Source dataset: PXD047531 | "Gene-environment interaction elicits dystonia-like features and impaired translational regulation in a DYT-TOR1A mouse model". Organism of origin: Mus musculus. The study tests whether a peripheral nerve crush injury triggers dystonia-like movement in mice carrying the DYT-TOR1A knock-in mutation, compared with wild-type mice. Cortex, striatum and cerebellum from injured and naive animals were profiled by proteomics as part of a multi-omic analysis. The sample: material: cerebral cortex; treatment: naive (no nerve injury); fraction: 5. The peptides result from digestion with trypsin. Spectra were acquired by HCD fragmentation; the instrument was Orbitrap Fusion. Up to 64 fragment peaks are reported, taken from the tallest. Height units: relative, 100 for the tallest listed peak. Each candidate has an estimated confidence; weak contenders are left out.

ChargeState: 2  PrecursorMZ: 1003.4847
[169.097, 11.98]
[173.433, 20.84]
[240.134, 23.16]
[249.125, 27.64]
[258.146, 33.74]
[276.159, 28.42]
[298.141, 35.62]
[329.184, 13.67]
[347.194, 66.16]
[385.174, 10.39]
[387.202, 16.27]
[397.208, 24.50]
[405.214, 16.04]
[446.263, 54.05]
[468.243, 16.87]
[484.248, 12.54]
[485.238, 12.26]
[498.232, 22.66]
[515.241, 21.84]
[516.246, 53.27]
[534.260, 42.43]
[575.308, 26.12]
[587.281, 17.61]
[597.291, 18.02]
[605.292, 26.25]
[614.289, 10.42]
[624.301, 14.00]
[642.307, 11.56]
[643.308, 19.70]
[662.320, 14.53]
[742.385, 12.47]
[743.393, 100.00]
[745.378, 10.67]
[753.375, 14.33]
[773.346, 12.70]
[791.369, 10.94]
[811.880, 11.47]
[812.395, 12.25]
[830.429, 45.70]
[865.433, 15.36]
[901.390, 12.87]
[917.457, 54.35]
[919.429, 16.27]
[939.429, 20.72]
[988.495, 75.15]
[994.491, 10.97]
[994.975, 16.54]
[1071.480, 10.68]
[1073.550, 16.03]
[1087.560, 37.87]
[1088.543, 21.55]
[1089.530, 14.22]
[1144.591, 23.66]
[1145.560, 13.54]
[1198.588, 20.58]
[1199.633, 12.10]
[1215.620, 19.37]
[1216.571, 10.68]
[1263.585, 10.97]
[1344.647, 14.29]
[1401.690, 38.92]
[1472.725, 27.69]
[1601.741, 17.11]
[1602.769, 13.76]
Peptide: EFKEAGEQVASSPAEVAEK
Match confidence: highly likely, 90%
Calculated monoisotopic mass: 2004.9640 Da; Explained intensity: 75%; Backbone bonds with an ion: 15 of 18; Protein: 3-hydroxyisobutyrate dehydrogenase, mitochondrial (Hibadh, Q99L13)
What each peak is: [(169.097, "PA internal"), (249.125, "a2"), (258.146, "y2-18"), (276.159, "y2"), (298.141, "PAE internal"), (329.184, "y3-18"), (347.194, "y3"), (385.174, "SPAE internal"), (387.202, "b3-18"), (397.208, "PAEV internal"), (405.214, "b3"), (446.263, "y4"), (468.243, "PAEVA internal"), (516.246, "b4-18"), (534.260, "b4"), (575.308, "y5"), (587.281, "b5-18"), (597.291, "PAEVAE internal"), (605.292, "b5"), (662.320, "b6"), (743.393, "y7"), (773.346, "b7-18"), (791.369, "b7"), (830.429, "y8"), (865.433, "y17^2"), (901.390, "b8-18"), (917.457, "y9"), (919.429, "b8"), (988.495, "y10"), (994.491, "prec-18^2"), (994.975, "prec-17^2"), (1087.560, "y11"), (1089.530, "b10"), (1198.588, "y12-17"), (1215.620, "y12"), (1263.585, "b12"), (1344.647, "y13"), (1401.690, "y14"), (1472.725, "y15"), (1601.741, "y16")]